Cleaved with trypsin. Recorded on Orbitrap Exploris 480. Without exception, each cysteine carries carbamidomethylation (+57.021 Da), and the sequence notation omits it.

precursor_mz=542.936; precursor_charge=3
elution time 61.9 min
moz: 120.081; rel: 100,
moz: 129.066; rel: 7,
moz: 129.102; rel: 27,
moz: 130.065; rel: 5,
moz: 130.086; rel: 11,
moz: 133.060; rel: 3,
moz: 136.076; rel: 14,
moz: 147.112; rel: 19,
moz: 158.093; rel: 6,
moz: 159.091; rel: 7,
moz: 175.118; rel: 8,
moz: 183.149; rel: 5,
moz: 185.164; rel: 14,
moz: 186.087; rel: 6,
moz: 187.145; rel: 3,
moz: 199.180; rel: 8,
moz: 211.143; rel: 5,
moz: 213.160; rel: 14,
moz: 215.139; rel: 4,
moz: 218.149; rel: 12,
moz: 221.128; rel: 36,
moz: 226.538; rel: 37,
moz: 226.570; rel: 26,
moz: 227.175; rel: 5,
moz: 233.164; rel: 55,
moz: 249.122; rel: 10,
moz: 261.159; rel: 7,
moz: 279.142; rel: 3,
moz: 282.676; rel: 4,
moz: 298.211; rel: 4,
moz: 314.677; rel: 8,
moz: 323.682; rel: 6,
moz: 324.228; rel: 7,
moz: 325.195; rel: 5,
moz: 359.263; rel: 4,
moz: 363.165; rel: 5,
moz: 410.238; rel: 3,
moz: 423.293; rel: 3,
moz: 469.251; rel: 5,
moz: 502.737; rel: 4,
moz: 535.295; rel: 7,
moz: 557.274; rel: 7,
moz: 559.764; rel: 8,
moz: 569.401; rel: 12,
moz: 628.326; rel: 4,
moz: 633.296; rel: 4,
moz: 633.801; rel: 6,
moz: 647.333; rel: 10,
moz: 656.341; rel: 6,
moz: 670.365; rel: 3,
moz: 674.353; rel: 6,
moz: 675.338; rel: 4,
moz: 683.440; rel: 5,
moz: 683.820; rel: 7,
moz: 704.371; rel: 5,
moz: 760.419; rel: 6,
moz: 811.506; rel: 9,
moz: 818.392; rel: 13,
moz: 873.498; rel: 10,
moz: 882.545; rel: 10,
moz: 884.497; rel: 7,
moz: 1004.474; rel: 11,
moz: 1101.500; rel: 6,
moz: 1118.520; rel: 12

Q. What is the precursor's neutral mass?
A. Neutral mass = 3 × (m/z − 1.00728) = 1625.786 Da.

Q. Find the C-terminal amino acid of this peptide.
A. Lysine (K)

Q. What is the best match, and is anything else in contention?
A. FITFNWNNKDEAK
Confidence: 99%
Alternative assignments: none close

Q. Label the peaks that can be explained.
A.
120.081	immonium F
129.102	y_1-H2O+
130.086	y_1-NH3+
147.112	y_1+
159.091	immonium W
187.145	int IT-CO
215.139	int IT
218.149	y_2+
221.128	int TF-CO
233.164	a_2+
249.122	int TF
261.159	b_2+
363.165	int TFN
502.737	y_8++
559.764	y_9++
633.296	y_10++
683.820	y_11++
818.392	y_7+
1004.474	y_8+
1101.500	y_9-NH3+
1118.520	y_9+

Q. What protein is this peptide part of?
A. Peptide ABC transporter substrate-binding protein (CBS1_06675, A0ABX5QSF3), residues 310 to 322.

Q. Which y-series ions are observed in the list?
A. y1, y2, y7, y8, y9, y10 and y11.

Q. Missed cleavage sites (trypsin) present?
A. 1, located after K9.